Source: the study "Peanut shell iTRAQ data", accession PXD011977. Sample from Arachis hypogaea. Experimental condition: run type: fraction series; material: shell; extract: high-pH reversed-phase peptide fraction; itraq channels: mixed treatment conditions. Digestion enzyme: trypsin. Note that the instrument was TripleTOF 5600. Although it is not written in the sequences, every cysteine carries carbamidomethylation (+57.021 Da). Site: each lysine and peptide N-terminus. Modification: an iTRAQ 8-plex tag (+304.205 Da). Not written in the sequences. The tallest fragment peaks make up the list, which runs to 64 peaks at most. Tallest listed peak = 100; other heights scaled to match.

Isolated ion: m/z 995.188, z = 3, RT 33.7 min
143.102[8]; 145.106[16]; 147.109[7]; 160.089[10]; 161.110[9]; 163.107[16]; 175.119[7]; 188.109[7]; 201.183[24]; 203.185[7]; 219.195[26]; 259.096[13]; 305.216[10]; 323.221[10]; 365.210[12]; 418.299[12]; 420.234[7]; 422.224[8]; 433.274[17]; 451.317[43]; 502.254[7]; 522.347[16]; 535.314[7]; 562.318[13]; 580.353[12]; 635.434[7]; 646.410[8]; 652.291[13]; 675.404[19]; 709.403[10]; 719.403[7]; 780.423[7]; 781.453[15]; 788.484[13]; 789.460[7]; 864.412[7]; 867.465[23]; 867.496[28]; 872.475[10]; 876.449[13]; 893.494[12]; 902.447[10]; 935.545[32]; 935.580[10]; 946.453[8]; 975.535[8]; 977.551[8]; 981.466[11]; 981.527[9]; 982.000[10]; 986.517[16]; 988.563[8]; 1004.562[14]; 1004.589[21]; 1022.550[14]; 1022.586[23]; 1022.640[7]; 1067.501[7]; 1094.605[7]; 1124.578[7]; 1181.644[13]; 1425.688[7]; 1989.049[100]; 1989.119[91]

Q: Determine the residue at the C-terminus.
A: Residue: lysine (K).

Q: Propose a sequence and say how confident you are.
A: QELLFSPPDGGLDESNISAEEK (99%)

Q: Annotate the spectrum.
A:
451.317 y1
935.545 b5
1022.586 b6
867.465 y5
675.404 b3
433.274 b1
1004.562 b6-H2O
1181.644 y8
788.484 b4
562.318 b2
580.353 y2
981.466 y16^2
709.403 y3
1425.688 y10
1094.605 y7

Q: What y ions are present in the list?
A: y1, y2, y3, y5, y7, y8, y10 and y16.

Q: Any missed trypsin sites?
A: No, none.

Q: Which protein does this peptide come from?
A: Dipeptidyl peptidase (Ahy_A08g038010, A0A445BSD1), residues 113 to 134 (not unique: other genes encoding it, 1).

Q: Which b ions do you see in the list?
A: b1, b2, b3, b4, b5 and b6.